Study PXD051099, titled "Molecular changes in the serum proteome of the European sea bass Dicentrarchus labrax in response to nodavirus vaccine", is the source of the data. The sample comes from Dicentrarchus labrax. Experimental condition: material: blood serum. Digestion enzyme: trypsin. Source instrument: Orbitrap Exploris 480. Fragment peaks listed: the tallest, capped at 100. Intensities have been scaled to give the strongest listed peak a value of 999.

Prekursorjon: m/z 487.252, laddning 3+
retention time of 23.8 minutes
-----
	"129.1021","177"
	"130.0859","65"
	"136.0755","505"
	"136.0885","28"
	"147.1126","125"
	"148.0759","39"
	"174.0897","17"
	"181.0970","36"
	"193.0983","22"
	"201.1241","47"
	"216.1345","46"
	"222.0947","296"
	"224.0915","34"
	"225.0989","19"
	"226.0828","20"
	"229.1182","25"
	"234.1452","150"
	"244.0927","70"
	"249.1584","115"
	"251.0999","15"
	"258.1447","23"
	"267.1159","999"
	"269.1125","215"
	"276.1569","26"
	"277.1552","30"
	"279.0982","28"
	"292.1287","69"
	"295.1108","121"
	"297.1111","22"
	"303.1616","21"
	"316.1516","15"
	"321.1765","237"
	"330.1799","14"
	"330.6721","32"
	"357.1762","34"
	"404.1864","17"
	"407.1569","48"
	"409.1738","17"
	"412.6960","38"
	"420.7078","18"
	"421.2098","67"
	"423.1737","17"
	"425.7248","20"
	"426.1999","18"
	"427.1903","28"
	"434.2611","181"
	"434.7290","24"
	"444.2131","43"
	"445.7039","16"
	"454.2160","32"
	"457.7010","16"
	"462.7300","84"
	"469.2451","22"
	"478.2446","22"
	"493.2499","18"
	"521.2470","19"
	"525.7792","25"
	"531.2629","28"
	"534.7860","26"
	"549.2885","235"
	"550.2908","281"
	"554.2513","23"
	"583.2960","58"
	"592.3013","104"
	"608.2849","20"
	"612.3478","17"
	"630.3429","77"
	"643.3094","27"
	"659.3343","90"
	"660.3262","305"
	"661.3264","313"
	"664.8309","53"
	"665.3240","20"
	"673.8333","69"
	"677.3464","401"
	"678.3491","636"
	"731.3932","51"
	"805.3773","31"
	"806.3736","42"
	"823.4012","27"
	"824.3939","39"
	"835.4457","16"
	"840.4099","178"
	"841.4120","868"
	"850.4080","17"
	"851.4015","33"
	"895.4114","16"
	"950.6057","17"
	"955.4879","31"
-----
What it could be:
#1 LYDLSHTPEKEK [99%]
Modifications: none; Theoretical neutral mass: 1458.7355 Da; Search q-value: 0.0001; Organism: Dicentrarchus labrax
Annotated peaks: y1-H2O (129.1021), y1-NH3 (130.0859), Imm-Y (136.0755), y1 (147.1126), a2 (249.1584), y2-H2O (258.1447), y2 (276.1569), b2 (277.1552), y7-H2O(2+) (425.7248), y7(2+) (434.7290), y8-H2O(2+) (469.2451), y8(2+) (478.2446), y9-H2O(2+) (525.7792), y9(2+) (534.7860), y10-H2O(2+) (583.2960), b5 (592.3013), y5 (630.3429), y11-H2O(2+) (664.8309), y11-NH3(2+) (665.3240), y11(2+) (673.8333), y6 (731.3932), y8 (955.4879)
Probable second peptide in the scan: MYQDLSSK (2+, m/z 486.23): y2 (234.1452), b2 (295.1108), y3 (321.1765), y4 (434.2611), y5 (549.2885), y6 (677.3464), y7 (840.4099)